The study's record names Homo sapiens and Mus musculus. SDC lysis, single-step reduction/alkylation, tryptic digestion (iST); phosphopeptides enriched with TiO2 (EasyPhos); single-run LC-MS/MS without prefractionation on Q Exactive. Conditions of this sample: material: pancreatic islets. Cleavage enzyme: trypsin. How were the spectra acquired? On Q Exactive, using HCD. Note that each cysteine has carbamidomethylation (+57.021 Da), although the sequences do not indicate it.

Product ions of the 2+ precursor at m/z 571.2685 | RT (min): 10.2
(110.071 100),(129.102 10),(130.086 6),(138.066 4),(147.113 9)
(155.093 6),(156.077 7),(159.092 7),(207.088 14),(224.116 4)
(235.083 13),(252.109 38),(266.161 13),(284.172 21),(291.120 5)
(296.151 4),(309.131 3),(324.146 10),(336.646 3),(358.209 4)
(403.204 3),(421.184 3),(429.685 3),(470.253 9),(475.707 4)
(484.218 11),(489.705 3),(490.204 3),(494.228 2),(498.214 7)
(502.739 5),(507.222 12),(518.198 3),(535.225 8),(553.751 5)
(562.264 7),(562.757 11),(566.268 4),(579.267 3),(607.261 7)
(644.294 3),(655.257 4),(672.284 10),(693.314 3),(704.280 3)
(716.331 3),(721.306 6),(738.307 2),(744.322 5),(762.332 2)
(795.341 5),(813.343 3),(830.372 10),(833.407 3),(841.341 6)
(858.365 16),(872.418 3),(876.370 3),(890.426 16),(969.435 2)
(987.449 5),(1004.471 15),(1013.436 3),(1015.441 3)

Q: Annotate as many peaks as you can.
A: y1 +K = 147.113; y2 +H = 284.172; y3 +W = 470.253; y6 +PEH = 833.407; y7 +G = 890.426; y8 +N = 1004.471; y8^2 = 502.739; b2 +HN = 252.109; b3 +G = 309.131; b5 +PE = 535.225; b6 +H = 672.284; b6^2 = 336.646; b7 +W = 858.365; b7^2 = 429.685; b8^2 +H = 498.214; y1-H2O = 129.102; y1-NH3 = 130.086; y2-H2O = 266.161; y7-H2O = 872.418; y8-NH3 = 987.449; y8-NH3^2 = 494.228; b2-NH3 = 235.083; b3-H2O = 291.120; b5-NH3 = 518.198; b6-NH3 = 655.257; b7-NH3 = 841.341; b8-NH3^2 = 489.705; a2 = 224.116; a6 = 644.294; a7 = 830.372; p-H2O^2 = 562.264; p-NH3^2 = 562.757; internal-HW-CO = 296.151; internal-HW = 324.146; internal-GPEH = 421.184; imm. H = 110.071; imm. W = 159.092; b8-NH3^2 13C = 490.204

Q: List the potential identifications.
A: HNGPEHWHK, 0.99

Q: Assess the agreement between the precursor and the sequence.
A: Calculated m/z 571.2679 implies an error of +1.0 ppm.